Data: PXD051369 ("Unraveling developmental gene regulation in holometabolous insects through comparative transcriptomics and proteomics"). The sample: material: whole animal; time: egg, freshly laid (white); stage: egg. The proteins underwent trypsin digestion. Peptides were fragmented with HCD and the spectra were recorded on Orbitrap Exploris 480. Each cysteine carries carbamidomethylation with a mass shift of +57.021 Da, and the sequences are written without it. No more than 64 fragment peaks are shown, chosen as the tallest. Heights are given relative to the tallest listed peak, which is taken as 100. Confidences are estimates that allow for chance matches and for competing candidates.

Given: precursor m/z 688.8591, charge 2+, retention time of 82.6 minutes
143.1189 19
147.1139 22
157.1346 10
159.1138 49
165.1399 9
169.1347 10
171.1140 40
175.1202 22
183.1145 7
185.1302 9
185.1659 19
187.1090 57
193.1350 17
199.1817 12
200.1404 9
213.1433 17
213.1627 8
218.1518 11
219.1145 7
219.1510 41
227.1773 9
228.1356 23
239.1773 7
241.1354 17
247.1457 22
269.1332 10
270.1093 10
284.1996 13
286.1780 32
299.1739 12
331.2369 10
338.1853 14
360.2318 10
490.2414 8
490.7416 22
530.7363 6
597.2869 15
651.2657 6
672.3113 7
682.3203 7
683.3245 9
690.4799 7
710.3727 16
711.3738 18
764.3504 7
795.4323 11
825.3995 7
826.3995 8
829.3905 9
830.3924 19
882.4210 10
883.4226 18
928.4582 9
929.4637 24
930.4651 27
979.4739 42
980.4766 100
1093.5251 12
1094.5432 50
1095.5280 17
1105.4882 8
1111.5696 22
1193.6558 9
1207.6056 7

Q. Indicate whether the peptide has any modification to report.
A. Nope.

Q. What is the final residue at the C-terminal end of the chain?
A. R, arginine.

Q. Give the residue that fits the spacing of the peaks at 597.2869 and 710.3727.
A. A difference of 113.0858 is observed; it matches leucine or isoleucine (L/I), residue mass 113.0841.

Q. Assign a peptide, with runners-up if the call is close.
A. VAINPGDIYVCR
P(correct): 99%

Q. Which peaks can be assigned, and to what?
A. y1+ +R at 175.1202 | y4+ +YVC at 597.2869 | y5+ +I at 710.3727 | y6+ +D at 825.3995 | y7+ +G at 882.4210 | y8+ +P at 979.4739 | y8++ at 490.2414 | y9+ +N at 1093.5251 | b2+ +VA at 171.1140 | b3+ +I at 284.1996 | a2+ at 143.1189